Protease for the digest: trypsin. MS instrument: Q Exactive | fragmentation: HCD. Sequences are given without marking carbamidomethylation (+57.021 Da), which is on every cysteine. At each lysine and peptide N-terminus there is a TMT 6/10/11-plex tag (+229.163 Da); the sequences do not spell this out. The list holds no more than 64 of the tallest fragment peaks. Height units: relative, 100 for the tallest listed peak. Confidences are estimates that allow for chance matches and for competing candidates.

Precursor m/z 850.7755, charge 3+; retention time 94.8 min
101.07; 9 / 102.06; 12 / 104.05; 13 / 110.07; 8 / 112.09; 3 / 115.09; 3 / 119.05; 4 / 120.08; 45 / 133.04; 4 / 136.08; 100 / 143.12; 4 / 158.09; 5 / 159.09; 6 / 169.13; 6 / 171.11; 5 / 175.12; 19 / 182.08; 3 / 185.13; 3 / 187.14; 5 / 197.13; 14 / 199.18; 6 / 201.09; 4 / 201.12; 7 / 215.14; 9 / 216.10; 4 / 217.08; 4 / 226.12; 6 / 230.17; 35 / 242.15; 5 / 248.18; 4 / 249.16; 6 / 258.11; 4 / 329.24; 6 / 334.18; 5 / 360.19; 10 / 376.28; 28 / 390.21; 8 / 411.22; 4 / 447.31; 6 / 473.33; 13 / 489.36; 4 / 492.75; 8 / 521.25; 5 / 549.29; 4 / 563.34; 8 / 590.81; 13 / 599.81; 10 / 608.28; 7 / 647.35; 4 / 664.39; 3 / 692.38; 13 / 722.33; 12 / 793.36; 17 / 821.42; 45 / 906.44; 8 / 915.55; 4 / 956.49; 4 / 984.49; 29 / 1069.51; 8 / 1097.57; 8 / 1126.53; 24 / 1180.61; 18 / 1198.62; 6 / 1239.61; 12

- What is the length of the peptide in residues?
  The peptide has 20 residues.

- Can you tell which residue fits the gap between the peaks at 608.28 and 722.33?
  The residue matching the gap of 114.05 is asparagine (N), residue mass 114.04.

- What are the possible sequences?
  VSFEEYLTLIGYLANSMSQR
Estimated confidence: 99%

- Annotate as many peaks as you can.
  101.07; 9 [Q immonium] / 102.06; 12 [E immonium] / 104.05; 13 [M immonium] / 110.07; 8 [?] / 112.09; 3 [R-NH3 immonium] / 115.09; 3 [?] / 119.05; 4 [?] / 120.08; 45 [F immonium] / 133.04; 4 [?] / 136.08; 100 [Y immonium] / 143.12; 4 [IG-CO internal] / 158.09; 5 [y1-NH3] / 159.09; 6 [?] / 169.13; 6 [?] / 171.11; 5 [IG internal] / 175.12; 19 [y1] / 182.08; 3 [?] / 185.13; 3 [LA internal] / 187.14; 5 [LT-CO internal] / 197.13; 14 [LT-H2O internal] / 199.18; 6 [?] / 201.09; 4 [?] / 201.12; 7 [?] / 215.14; 9 [LT internal] / 216.10; 4 [SQ internal] / 217.08; 4 [?] / 226.12; 6 [?] / 230.17; 35 [intact tag] / 242.15; 5 [?] / 248.18; 4 [?] / 249.16; 6 [?] / 258.11; 4 [?] / 329.24; 6 [b1] / 334.18; 5 [IGY internal] / 360.19; 10 [?] / 376.28; 28 [?] / 390.21; 8 [y3] / 411.22; 4 [?] / 447.31; 6 [?] / 473.33; 13 [?] / 489.36; 4 [?] / 492.75; 8 [?] / 521.25; 5 [y4] / 549.29; 4 [?] / 563.34; 8 [b3] / 590.81; 13 [?] / 599.81; 10 [?] / 608.28; 7 [y5] / 647.35; 4 [?] / 664.39; 3 [a4] / 692.38; 13 [b4] / 722.33; 12 [y6] / 793.36; 17 [y7] / 821.42; 45 [b5] / 906.44; 8 [y8] / 915.55; 4 [?] / 956.49; 4 [a6] / 984.49; 29 [b6] / 1069.51; 8 [y9] / 1097.57; 8 [b7] / 1126.53; 24 [y10] / 1180.61; 18 [b8-H2O] / 1198.62; 6 [b8] / 1239.61; 12 [y11]

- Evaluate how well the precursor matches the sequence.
  The theoretical m/z is 850.7752, which gives an error of +0.3 ppm.

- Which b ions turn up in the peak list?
  b1, b3, b4, b5, b6, b7 and b8.

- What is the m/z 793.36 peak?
  The ion at m/z 793.36 is y7, corresponding to the last 7 residues (ANSMSQR), charge 1+.